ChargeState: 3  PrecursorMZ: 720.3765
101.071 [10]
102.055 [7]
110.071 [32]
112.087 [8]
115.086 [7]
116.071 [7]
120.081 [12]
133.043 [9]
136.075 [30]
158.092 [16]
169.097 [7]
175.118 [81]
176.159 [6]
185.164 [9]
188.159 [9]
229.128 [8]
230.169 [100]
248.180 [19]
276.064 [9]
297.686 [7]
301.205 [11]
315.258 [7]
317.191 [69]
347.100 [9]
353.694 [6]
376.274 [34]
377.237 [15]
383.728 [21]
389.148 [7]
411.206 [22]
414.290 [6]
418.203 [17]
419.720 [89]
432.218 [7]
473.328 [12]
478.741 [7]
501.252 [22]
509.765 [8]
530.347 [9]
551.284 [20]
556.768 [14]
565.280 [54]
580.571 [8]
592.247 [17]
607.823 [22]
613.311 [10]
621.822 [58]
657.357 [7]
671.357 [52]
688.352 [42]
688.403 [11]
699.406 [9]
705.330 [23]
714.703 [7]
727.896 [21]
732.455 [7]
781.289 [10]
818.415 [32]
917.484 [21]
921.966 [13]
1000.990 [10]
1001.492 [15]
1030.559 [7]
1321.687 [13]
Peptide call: (tmt)-AHREDYQLVILC(cam)DAAR
Posterior probability: 0.99
Formula: C90[13C]4H152N27[15N]O28S; Precursor mass error: -3.7 ppm; Matched intensity: 72%; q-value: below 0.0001; Protein's organism: Mus musculus; Observed mass: 2158.108 Da; Order not fixed by the main ion series: H2-R3, E4-D5
Matched peaks:
101.071 [10] <imm Q>
102.055 [7] <imm E>
110.071 [32] <imm H>
112.087 [8] <imm R-17>
115.086 [7] <none>
116.071 [7] <none>
120.081 [12] <none>
133.043 [9] <imm C(cam)>
136.075 [30] <imm Y>
158.092 [16] <y1-17>
169.097 [7] <none>
175.118 [81] <y1>
176.159 [6] <none>
185.164 [9] <none>
188.159 [9] <none>
229.128 [8] <y2-17>
230.169 [100] <whole tag>
248.180 [19] <none>
276.064 [9] <int C(cam)D>
297.686 [7] <b3(2+)>
301.205 [11] <b1>
315.258 [7] <none>
317.191 [69] <y3>
347.100 [9] <int C(cam)DA>
353.694 [6] <b4-17(2+)>
376.274 [34] <none>
377.237 [15] <none>
383.728 [21] <none>
389.148 [7] <int LC(cam)D>
411.206 [22] <b5-17(2+)>
414.290 [6] <none>
418.203 [17] <none>
419.720 [89] <b5(2+)>
432.218 [7] <y4>
473.328 [12] <none>
478.741 [7] <none>
501.252 [22] <b6(2+)>
509.765 [8] <none>
530.347 [9] <none>
551.284 [20] <none>
556.768 [14] <b7-17(2+)>
565.280 [54] <b7(2+)>
580.571 [8] <none>
592.247 [17] <y5>
607.823 [22] <none>
613.311 [10] <b8-17(2+)>
621.822 [58] <b8(2+)>
657.357 [7] <none>
671.357 [52] <b9(2+)>
688.352 [42] <none>
688.403 [11] <none>
699.406 [9] <none>
705.330 [23] <y6>
714.703 [7] <prec-17(3+)>
727.896 [21] <b10(2+)>
732.455 [7] <none>
781.289 [10] <none>
818.415 [32] <y7>
917.484 [21] <y8>
921.966 [13] <b13(2+)>
1000.990 [10] <none>
1001.492 [15] <b6>
1030.559 [7] <y9>
1321.687 [13] <y11>

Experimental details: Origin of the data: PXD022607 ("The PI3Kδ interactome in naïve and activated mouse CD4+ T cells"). Sample: Mus musculus. The sample: material: CD4+ T cell blasts; extract: streptavidin affinity purification; mixed: p110δ-AviTag vs control pull-down, unstimulated vs TCR-stimulated. Enzyme: trypsin. Which instrument and fragmentation? Q Exactive Plus and HCD.